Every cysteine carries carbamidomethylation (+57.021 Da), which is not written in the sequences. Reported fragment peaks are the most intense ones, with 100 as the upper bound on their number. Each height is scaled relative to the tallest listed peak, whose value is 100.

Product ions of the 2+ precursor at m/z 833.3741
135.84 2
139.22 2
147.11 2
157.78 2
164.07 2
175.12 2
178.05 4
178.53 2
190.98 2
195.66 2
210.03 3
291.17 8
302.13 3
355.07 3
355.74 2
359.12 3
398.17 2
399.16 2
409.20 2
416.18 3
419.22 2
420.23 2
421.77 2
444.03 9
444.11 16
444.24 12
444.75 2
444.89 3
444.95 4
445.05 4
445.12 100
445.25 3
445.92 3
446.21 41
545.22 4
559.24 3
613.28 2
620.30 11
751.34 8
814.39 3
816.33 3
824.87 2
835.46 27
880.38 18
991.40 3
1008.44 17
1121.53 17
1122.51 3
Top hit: VSDNELQEMSNQGSK
Posterior probability: 0.99
PTMs: none | Backbone bonds with an ion: 10 of 14 | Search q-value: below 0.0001 | Protein's organism: Homo sapiens | Order taken from the database: V1-D3, S10-N11, G13-S14
Peak assignments:
| m/z | ion |
|---|---|
| 880.38 | y8 |
| 1121.53 | y10 |
| 1008.44 | y9 |
| 620.30 | y6 |
| 291.17 | y3 |
| 751.34 | y7 |
| 545.22 | b5 |
| 416.18 | b4 |
| 302.13 | b3 |
| 359.12 | DNE internal |
| 824.87 | p-NH3^2+ |
| 419.22 | y4 |
| 399.16 | b4-NH3 |
| 147.11 | y1 |
| 398.17 | b4-H2O |

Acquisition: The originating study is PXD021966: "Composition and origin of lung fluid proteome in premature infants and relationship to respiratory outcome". The sample under study is from Homo sapiens. Sample conditions: material: tracheal aspirate; clinical group: intubated premature infant with lung injury. Proteins were cut into peptides with trypsin. MS instrument: Q Exactive | fragmentation: HCD.